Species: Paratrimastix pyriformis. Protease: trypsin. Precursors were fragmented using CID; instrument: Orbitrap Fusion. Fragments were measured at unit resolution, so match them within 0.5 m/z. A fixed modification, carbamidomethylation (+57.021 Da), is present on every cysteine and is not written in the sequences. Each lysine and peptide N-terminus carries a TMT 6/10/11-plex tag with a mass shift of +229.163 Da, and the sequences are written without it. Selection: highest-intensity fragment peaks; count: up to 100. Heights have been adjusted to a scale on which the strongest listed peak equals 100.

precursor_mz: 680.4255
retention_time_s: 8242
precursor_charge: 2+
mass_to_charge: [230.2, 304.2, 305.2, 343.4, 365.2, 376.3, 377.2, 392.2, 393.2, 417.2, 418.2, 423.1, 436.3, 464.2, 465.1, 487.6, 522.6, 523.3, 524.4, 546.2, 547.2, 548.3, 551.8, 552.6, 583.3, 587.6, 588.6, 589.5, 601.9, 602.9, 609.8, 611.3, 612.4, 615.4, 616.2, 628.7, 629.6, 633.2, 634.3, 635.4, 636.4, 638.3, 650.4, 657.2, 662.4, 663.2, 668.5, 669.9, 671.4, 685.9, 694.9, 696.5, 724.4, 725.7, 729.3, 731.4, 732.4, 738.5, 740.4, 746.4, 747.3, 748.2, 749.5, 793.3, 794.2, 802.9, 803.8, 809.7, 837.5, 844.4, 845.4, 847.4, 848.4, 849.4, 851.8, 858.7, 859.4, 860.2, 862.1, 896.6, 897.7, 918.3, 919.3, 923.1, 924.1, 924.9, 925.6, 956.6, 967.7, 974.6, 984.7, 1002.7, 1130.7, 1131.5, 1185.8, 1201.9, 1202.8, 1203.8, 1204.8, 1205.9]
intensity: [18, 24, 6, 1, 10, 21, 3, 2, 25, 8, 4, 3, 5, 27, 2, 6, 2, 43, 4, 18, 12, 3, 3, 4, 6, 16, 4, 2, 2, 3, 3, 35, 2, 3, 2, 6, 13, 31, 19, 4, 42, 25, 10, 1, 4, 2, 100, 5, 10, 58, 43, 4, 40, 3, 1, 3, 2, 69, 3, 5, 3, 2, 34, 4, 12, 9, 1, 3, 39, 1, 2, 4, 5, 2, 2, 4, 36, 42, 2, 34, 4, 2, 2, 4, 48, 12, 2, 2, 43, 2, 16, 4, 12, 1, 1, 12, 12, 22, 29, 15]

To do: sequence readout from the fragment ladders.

Since the precursor at m/z 680.4255 has charge 2+, its neutral mass is 1358.836 Da.

y series | from C-terminus | start H2O + H+ (19.018):
y1 376.3: +357.3 = K(+229.16)
y2 523.3: +147.0 = F
y3 636.4: +113.1 = L/I
y4 749.5: +113.1 = L/I
y5 896.6: +147.1 = F
y6 967.7: +71.1 = A
Delta mass, final y ion to intact peptide (MH+): 392.1 = Y with the terminal +229.16

The b series goes from the N-terminus, and its starting value is a proton (1.007):
b1 393.2: +392.2 = Y with the terminal +229.16
b2 464.2: +71.0 = A
b3 611.3: +147.1 = F
b4 724.4: +113.1 = L/I
b5 837.5: +113.1 = L/I
b6 984.7: +147.2 = F
From the last b ion to the whole peptide (MH+, less water): 357.1 = K(+229.16)

The matching peptide is YAFLLFK; 1358.837 Da is its calculated mass. Note that the steps do not separate L from I.

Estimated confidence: firm
Peak identities:
376.3 → y1
523.3 → y2
636.4 → y3
749.5 → y4
896.6 → y5
967.7 → y6
393.2 → b1
464.2 → b2
611.3 → b3
724.4 → b4
837.5 → b5
984.7 → b6
365.2 → a1
436.3 → a2
583.3 → a3
696.5 → a4
956.6 → a6
671.4 → precursor-H2O 2+
377.2 → y1 13C
465.1 → b2 13C
524.4 → y2 13C
612.4 → b3 13C
897.7 → y5 13C